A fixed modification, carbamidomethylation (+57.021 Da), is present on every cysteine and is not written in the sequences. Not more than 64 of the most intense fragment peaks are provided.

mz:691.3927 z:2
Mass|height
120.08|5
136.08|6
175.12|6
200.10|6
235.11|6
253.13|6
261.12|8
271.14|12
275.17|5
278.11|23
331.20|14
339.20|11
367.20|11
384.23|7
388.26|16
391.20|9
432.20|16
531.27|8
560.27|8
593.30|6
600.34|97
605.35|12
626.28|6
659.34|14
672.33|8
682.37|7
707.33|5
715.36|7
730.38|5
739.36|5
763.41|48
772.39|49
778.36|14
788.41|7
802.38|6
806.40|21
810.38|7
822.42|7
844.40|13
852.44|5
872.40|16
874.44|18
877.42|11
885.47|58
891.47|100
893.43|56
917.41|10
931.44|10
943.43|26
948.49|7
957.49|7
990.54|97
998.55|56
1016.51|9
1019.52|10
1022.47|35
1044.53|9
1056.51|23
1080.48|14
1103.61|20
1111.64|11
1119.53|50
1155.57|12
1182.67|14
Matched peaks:
275.17 y3
388.26 y4
600.34 y6
715.36 y7
772.39 y8
885.47 y9
998.55 y10
1111.64 y11
1182.67 y12
200.10 b2
271.14 b3
384.23 b4
253.13 b3-H2O
367.20 b4-NH3
Peptide call: QAAILIGDPDLGAK (99%)
Formula: C61H104N16O20
Theoretical neutral mass: 1380.7613 Da
Bond coverage: 9 of 13
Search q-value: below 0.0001
Precursor neutral mass: 1380.771 Da
Residues whose order the peaks leave open: Q1-A2, P9-D10, G12-K14

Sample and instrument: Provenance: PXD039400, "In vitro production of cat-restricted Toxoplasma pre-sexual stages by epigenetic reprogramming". The study covers Homo sapiens and Toxoplasma gondii RH. Sample conditions: strain: RH AP2XII-1 mAID / AP2XI-2 mAID; material: infected human foreskin fibroblast cells; genotype: AP2XII-1 and AP2XI-2 conditional double knockdown (auxin-inducible degron); treatment: indole-3-acetic acid (AP2 depletion); time: 48 h; medium: DMEM with 10% fetal bovine serum. Enzymatic digestion was performed using trypsin. Which instrument? Q Exactive HF.